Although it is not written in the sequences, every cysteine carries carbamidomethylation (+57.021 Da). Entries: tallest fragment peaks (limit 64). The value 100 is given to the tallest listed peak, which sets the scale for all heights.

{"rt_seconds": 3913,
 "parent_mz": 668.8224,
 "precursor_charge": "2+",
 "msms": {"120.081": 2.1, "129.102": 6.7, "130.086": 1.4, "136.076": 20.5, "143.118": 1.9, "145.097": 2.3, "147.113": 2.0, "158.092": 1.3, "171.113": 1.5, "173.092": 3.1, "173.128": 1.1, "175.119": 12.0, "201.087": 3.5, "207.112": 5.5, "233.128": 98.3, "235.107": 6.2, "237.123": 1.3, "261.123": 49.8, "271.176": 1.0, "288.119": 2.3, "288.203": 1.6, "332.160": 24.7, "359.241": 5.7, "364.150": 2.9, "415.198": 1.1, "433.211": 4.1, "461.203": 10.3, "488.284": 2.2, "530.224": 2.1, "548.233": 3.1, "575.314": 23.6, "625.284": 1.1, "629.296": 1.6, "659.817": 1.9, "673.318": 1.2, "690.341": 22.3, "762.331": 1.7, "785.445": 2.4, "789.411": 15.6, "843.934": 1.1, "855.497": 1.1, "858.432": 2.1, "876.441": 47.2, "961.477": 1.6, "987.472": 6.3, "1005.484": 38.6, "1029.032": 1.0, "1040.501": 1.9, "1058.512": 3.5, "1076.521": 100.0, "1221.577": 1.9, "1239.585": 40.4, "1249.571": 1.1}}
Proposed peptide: PYAESVDSEALR [confident, 99%]
Mods: none | Molecular formula: C57H89N15O22 | Error: -0.3 ppm | Intensity explained: 95% | Neutral mass: 1335.630 Da | Termini: one end was not made by the enzyme
What each peak is:
| m/z | ion |
|---|---|
| 175.119 | y1+ |
| 288.203 | y2+ |
| 359.241 | y3+ |
| 488.284 | y4+ |
| 575.314 | y5+ |
| 690.341 | y6+ |
| 789.411 | y7+ |
| 876.441 | y8+ |
| 1005.484 | y9+ |
| 1076.521 | y10+ |
| 1239.585 | y11+ |
| 261.123 | b2+ |
| 332.160 | b3+ |
| 461.203 | b4+ |
| 548.233 | b5+ |
| 762.331 | b7+ |
| 158.092 | y1-NH3+ |
| 271.176 | y2-NH3+ |
| 673.318 | y6-NH3+ |
| 858.432 | y8-H2O+ |
| 987.472 | y9-H2O+ |
| 1058.512 | y10-H2O+ |
| 1221.577 | y11-H2O+ |
| 530.224 | b5-H2O+ |
| 629.296 | b6-H2O+ |
| 233.128 | a2+ |
| 433.211 | a4+ |
| 659.817 | prec-H2O++ |
| 173.092 | internal AE-CO |
| 201.087 | internal AE |
| 207.112 | internal YA-CO |
| 235.107 | internal YA |
| 288.119 | internal AES |
| 364.150 | internal YAE |
| 136.076 | Y immonium |

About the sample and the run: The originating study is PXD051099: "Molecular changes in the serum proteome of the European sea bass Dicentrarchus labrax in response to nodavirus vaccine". The sample derives from Dicentrarchus labrax. Sample details: material: blood serum. Peptides were generated by digestion with trypsin. Mass spectrometer used: Orbitrap Exploris 480.